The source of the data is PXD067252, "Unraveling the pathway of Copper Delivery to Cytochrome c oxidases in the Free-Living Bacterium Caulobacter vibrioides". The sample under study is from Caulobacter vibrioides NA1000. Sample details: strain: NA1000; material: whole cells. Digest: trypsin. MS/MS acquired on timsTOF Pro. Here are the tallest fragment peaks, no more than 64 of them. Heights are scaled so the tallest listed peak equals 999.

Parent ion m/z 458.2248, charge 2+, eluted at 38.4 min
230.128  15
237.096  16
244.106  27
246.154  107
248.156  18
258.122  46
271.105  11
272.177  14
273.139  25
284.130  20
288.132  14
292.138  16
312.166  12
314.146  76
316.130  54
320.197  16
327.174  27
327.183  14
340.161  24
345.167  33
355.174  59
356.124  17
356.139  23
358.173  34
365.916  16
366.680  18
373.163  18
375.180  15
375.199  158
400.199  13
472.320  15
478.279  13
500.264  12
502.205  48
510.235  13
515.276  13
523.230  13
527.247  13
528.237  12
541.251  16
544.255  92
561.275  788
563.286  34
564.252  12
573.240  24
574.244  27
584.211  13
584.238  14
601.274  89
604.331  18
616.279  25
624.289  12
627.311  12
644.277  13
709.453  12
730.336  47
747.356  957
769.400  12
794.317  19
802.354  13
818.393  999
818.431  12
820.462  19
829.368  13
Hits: {"PAWWEAR": "99%"}
Elemental formula: C44H58N12O10 | Theoretical neutral mass: 914.4399 Da | Explained intensity: 80% | Bond coverage: 5 of 6 | Protein's organism: Caulobacter vibrioides | Observed mass: 914.435 Da | Peptide ends: one end was not made by the enzyme | Residues the ladder does not order: A6-R7
Annotation: 246.154 is y(2); 375.199 is y(3); 561.275 is y(4); 747.356 is y(5); 818.393 is y(6); 355.174 is b(3); 541.251 is b(4); 358.173 is y(3)-NH3; 544.255 is y(4)-NH3; 730.336 is y(5)-NH3; 327.183 is a(3); 230.128 is int. AW-CO; 258.122 is int. AW; 288.132 is int. WE-CO; 316.130 is int. WE; 345.167 is int. WW-CO; 373.163 is int. WW; 502.205 is int. WWE; 573.240 is int. AWWE